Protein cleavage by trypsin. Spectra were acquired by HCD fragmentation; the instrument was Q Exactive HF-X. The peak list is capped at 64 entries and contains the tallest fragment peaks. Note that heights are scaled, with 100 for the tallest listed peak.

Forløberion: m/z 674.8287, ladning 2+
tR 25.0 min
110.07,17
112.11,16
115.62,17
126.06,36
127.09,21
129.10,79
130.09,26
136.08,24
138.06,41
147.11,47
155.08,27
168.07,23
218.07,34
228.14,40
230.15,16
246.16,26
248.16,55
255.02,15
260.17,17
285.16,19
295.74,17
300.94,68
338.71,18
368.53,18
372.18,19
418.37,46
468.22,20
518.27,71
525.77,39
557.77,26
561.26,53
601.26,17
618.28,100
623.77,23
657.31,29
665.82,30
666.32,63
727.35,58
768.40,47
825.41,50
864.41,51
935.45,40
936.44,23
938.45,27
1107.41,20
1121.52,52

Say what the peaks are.
  147.11 y_1+ +K
  248.16 y_2+ +T
  727.35 y_6+
  864.41 y_7+ +H
  935.45 y_8+ +A
  468.22 y_8++
  1121.52 y_10+ +GE
  561.26 y_10++
  618.28 y_11++ +N
  228.14 b_2+ +IN
  285.16 b_3+ +G
  129.10 y_1-H2O+
  130.09 y_1-NH3+
  230.15 y_2-H2O+
  665.82 p-H2O++
  666.32 p-NH3++
  110.07 immonium H
  136.08 immonium Y

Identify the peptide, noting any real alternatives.
INGEAHGQMYTK
Confidence: 99%

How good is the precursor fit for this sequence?
Theoretical m/z = 674.8193, thus error = +13.9 ppm.

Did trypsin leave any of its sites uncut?
There are none.